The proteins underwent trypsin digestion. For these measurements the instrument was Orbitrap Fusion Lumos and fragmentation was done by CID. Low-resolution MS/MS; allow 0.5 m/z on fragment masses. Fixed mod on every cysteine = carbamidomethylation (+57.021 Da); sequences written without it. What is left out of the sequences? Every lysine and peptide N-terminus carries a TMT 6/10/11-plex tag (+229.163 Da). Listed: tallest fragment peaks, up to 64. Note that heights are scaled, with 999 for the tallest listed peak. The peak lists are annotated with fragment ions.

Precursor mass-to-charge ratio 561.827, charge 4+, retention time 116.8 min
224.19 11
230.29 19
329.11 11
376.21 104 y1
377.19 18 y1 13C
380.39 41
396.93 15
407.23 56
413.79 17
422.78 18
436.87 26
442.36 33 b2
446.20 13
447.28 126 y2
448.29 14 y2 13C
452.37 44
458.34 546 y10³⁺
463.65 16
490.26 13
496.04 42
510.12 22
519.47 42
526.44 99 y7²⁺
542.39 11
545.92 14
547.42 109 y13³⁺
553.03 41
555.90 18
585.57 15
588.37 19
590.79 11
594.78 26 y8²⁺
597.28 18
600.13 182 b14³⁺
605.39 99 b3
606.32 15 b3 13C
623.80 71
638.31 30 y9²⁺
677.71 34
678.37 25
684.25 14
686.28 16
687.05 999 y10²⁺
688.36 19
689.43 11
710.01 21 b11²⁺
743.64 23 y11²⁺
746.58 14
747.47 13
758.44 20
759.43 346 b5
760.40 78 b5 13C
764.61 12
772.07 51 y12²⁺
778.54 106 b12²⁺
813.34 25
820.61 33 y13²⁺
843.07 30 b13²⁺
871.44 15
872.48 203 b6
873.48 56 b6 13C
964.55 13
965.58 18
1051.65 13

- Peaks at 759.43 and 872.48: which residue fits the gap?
  Between the peaks lies a gap of 113.05, matching leucine or isoleucine (L/I), for which the residue mass is 113.08.

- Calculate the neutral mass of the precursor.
  2243.279 Da, where the mass equals 4 times (m/z − 1.00728).

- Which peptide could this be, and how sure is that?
  * VIYPGLPSHPQHELAK [99%]